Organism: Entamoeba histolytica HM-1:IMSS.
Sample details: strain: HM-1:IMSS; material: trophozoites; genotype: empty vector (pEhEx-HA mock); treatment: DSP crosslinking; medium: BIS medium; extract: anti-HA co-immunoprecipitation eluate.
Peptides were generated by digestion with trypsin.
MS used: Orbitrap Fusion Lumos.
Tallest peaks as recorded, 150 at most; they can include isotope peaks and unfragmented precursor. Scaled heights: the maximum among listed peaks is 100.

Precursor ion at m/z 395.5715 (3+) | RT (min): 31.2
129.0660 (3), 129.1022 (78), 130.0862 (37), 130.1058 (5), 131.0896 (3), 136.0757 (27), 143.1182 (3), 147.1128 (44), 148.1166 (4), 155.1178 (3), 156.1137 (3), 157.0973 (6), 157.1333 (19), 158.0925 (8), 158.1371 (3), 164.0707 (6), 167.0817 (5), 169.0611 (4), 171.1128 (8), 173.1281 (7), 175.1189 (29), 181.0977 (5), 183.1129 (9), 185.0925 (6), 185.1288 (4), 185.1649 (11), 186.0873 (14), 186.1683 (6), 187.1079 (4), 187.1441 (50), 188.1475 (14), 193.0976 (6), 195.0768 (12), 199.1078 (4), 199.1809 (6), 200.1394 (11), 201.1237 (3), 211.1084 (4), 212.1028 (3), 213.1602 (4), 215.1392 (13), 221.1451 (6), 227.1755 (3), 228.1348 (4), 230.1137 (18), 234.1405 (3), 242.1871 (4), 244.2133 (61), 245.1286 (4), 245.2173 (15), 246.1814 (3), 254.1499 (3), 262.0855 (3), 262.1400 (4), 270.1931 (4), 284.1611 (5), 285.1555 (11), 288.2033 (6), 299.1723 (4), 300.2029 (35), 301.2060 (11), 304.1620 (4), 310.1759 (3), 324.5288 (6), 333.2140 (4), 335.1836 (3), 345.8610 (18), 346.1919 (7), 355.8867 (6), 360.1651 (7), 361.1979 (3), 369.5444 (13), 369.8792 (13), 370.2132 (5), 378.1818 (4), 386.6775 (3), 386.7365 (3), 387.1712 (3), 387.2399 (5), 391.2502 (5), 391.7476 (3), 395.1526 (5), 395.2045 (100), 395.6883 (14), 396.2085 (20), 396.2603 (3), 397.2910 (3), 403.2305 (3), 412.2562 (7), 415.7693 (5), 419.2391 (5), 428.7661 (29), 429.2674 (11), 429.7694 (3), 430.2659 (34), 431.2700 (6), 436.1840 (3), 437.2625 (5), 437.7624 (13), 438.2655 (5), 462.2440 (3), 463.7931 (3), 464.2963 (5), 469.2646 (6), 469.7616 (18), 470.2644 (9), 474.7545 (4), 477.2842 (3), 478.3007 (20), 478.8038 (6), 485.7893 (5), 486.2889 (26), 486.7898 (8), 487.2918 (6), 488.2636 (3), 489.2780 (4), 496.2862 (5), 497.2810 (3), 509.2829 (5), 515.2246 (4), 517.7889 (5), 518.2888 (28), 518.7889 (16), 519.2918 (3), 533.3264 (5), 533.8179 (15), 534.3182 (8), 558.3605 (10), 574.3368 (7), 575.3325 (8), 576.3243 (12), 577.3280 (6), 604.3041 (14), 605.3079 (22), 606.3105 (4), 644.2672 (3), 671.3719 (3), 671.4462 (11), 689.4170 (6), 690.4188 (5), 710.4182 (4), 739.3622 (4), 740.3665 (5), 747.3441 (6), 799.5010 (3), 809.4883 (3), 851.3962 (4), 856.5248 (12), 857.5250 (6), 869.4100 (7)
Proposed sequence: TQVGQLKPSVK
Confidence: secure, 99%
Molecular formula: C52H93N15O16
Theoretical neutral mass: 1183.6925 Da
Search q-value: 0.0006
Protein: Pleckstrin homology (PH) domain containing protein (EHI_117920, C4LYX6)
Residues: 40-50
Organism: Entamoeba histolytica
Annotated peaks:
| m/z | ion |
|---|---|
| 147.1128 | y1 +K |
| 246.1814 | y2 +V |
| 333.2140 | y3 +S |
| 430.2659 | y4 +P |
| 558.3605 | y5 +K |
| 671.4462 | y6 +L |
| 799.5010 | y7 +Q |
| 856.5248 | y8 +G |
| 428.7661 | y8^2 |
| 478.3007 | y9^2 +V |
| 230.1137 | b2 +TQ |
| 129.1022 | y1-H2O |
| 130.0862 | y1-NH3 |
| 412.2562 | y4-H2O |
| 391.2502 | y7-H2O^2 |
| 533.3264 | y10-H2O^2 |
| 533.8179 | y10-NH3^2 |
| 212.1028 | b2-H2O |
| 284.1611 | int PSV |
| 285.1555 | int QVG |
| 299.1723 | int GQL |
| 130.1058 | y1-H2O iso1 |
| 131.0896 | y1-NH3 iso1 |
| 148.1166 | y1 iso1 |
| 429.2674 | y8^2 iso1 |
| 429.7694 | y8^2 iso2 |
| 431.2700 | y4 iso1 |
| 478.8038 | y9^2 iso1 |
| 534.3182 | y10-NH3^2 iso1 |
| 857.5250 | y8 iso1 |